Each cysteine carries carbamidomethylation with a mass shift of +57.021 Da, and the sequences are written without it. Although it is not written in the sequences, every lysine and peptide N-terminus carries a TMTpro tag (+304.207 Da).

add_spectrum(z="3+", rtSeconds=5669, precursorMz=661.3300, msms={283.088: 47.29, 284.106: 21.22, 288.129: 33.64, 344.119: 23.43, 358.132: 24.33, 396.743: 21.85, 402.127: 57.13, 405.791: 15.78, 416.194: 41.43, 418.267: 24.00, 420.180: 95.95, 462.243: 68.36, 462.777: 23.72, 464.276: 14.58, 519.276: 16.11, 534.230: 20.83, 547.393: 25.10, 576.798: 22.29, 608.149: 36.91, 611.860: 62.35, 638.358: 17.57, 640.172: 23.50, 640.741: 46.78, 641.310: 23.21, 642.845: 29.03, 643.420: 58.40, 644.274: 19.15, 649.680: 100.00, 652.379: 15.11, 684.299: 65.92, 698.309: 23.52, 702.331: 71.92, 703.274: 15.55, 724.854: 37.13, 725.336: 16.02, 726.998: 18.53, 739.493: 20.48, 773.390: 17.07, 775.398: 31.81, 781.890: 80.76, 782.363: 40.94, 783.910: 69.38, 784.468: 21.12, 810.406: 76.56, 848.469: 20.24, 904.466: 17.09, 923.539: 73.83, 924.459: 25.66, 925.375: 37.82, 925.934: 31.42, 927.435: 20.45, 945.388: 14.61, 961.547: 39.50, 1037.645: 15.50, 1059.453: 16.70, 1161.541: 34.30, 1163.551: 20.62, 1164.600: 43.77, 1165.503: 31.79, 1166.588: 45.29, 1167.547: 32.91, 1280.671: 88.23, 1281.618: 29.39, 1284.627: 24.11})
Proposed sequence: FWTAINDQPANPW(kyn)N
Reliability: 0.35
Neutral mass: 1980.968 Da
What each peak is: 420.180 y3+; 534.230 y4+; 702.331 y6+; 945.388 y8+; 1059.453 y9+; 638.358 b2+; 923.539 b5+; 1280.671 b8+

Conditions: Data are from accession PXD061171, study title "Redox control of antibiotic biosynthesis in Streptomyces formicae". The sample was sourced from Streptomyces formicae. Sample conditions: material: whole-cell biomass; medium: SFM agar; time: 5 days growth. Digestion enzyme: trypsin. The mass spectrometer used was Orbitrap Eclipse, with CID as the fragmentation method.